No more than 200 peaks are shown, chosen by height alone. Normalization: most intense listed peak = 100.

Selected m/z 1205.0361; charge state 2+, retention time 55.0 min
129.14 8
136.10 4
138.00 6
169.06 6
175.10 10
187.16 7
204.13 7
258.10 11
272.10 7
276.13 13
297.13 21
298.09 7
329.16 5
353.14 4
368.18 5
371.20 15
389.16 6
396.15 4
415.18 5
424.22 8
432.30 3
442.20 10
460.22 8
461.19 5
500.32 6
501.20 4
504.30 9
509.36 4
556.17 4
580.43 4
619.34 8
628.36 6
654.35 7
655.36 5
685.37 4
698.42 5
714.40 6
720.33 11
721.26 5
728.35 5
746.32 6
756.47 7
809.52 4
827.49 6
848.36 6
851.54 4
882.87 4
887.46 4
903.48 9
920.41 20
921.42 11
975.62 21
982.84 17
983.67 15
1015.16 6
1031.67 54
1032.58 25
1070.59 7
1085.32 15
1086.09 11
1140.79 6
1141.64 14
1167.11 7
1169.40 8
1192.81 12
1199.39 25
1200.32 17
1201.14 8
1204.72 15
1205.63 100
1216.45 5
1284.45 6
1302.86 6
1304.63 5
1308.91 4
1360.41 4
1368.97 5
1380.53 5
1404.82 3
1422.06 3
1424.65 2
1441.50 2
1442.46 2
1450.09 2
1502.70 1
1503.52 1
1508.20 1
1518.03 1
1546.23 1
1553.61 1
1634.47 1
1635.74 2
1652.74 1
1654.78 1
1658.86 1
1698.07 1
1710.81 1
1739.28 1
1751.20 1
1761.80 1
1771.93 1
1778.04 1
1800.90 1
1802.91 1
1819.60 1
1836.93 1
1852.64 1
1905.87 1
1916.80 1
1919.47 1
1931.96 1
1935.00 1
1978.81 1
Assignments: 504.30 y4, 619.34 y5, 720.33 y6, 1441.50 y12, 827.49 y14^2+, 975.62 y17^2+, 389.16 b4, 460.22 b5, 628.36 b7, 756.47 b8, 1905.87 b18, 920.41 y7-H2O, 1424.65 y12-NH3, 1635.74 y14-H2O, 371.20 b4-H2O, 442.20 b5-H2O, 432.30 a5, 728.35 a8, 175.10 b2 or y1, 258.10 b3-H2O or y2-H2O, 276.13 b3 or y2, 1442.46 y12 iso1
ID: SSTLAPAQPDGTESEW[+31.9898]TDVETR
Confidence: 40%
Other candidates: none found

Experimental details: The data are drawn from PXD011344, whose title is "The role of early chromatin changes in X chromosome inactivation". Sample origin: Mus musculus. Proteins were subjected to digestion with trypsin. The fragmentation method was HCD, and the measurements were made on Orbitrap Fusion. MS2 resolution: low (0.5 m/z tolerance).